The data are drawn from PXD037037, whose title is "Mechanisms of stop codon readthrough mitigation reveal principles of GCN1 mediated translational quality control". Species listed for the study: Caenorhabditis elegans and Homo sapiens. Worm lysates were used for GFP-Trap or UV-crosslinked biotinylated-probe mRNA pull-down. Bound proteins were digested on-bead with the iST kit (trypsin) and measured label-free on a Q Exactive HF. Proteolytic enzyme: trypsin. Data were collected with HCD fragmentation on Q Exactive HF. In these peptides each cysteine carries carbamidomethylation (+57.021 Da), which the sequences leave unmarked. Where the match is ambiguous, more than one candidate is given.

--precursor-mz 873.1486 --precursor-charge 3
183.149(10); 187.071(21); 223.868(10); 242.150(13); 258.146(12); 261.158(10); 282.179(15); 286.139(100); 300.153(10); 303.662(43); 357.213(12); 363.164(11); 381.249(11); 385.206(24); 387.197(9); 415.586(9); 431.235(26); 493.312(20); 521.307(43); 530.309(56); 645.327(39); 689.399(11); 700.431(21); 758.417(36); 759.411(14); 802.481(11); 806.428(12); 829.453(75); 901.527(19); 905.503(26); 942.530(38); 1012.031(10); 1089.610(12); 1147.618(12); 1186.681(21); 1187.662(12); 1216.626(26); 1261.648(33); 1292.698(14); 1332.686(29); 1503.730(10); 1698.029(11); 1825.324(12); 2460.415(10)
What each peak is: y4 431.24 | y5 +V 530.31 | y6 +D 645.33 | y7 +L 758.42 | y8 +A 829.45 | y9 +L 942.53 | y10 +F 1089.61 | y12 +N[Deamidated]G 1261.65 | y13 +A 1332.69 | b2 +GE 187.07 | b3 +V 286.14 | b4 +V 385.21 | b9 806.43 | b10 +V 905.50 | b13 +PAL 1186.68 | a3 258.15 | a4 357.21 | internal VAA 242.15 | internal FL 261.16 | internal PAL 282.18 | internal ALD 300.15 | internal VPAL 381.25 | internal PLGPGV 521.31
Potential peptides:
* GEVVPLGPGVPALVAN[Deamidated]GFLALDVAANR (confidence 40%)